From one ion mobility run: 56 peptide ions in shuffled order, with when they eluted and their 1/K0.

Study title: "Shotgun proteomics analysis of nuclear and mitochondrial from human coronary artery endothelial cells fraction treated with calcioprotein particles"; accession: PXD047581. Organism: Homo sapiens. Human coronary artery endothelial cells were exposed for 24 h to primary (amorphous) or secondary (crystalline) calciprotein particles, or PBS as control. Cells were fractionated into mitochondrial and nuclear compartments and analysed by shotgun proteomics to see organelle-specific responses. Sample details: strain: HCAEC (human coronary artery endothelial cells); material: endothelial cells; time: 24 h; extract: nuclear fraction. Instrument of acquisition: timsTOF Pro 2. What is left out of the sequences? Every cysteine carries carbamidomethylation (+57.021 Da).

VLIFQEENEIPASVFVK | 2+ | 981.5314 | 47.7 min | 1.173
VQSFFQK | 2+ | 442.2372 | 15.9 min | 0.784
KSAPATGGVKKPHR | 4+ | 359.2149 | 6.3 min | 0.737
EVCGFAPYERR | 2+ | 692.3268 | 14.9 min | 0.967
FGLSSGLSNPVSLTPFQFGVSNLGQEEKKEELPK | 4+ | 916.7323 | 47.6 min | 1.119
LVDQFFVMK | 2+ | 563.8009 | 37.6 min | 0.873
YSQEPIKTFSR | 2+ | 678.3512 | 13.8 min | 0.958
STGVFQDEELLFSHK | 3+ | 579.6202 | 35.8 min | 0.840
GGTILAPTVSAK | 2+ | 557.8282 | 19.6 min | 0.898
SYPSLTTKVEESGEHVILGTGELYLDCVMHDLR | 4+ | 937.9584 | 51.1 min | 1.142
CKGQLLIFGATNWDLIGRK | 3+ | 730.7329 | 42.7 min | 1.012
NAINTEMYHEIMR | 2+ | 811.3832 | 26.0 min | 1.074
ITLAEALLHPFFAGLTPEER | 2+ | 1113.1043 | 52.6 min | 1.309
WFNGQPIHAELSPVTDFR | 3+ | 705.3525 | 39.6 min | 0.872
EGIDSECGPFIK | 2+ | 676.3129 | 24.7 min | 0.965
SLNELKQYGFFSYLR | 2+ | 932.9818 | 43.0 min | 1.153
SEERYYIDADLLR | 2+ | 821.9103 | 31.2 min | 1.051
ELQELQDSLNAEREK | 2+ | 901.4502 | 21.2 min | 1.171
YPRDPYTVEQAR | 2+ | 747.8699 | 13.6 min | 1.005
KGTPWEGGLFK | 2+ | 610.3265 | 24.6 min | 0.916
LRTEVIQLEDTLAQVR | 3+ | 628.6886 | 38.9 min | 0.926
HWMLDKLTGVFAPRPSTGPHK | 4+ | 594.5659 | 34.1 min | 0.839
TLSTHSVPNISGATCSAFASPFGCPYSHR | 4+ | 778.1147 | 35.2 min | 1.035
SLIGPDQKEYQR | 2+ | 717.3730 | 12.8 min | 0.992
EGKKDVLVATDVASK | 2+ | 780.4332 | 11.8 min | 1.055
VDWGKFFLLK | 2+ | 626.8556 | 45.5 min | 0.951
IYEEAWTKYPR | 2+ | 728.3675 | 20.5 min | 1.031
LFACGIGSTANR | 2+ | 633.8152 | 19.7 min | 0.943
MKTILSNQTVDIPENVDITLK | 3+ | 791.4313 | 41.8 min | 0.943
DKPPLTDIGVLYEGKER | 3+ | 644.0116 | 29.6 min | 0.940
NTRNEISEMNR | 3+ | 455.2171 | 8.3 min | 0.766
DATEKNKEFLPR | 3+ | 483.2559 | 10.6 min | 0.811
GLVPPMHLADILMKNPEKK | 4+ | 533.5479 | 38.7 min | 0.780
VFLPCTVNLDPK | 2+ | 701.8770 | 36.6 min | 1.010
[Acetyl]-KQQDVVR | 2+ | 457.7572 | 15.8 min | 0.811
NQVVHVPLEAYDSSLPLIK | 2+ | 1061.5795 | 42.7 min | 1.220
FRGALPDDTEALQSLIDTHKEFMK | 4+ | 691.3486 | 41.8 min | 0.941
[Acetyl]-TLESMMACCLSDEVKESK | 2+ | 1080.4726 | 45.0 min | 1.271
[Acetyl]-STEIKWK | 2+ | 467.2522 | 15.9 min | 0.815
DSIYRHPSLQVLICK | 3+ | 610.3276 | 28.5 min | 0.833
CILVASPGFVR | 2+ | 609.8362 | 32.3 min | 0.916
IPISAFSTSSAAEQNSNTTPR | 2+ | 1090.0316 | 26.1 min | 1.187
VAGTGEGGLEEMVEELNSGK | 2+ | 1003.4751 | 42.8 min | 1.156
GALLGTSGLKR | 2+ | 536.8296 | 13.7 min | 0.903
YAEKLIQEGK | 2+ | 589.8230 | 11.1 min | 0.945
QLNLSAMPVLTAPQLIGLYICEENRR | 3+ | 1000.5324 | 52.2 min | 1.158
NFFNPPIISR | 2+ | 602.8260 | 37.3 min | 0.883
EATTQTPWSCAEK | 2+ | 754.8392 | 16.7 min | 0.988
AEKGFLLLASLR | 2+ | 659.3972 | 37.5 min | 0.991
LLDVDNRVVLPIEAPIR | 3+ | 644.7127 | 44.0 min | 0.920
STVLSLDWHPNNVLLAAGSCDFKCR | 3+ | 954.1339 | 43.4 min | 1.185
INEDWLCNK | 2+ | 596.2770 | 22.3 min | 0.886
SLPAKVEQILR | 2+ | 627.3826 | 26.4 min | 0.978
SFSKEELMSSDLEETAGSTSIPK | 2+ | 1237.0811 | 31.4 min | 1.259
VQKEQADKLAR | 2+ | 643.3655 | 6.9 min | 0.965
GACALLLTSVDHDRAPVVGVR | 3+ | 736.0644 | 32.1 min | 1.010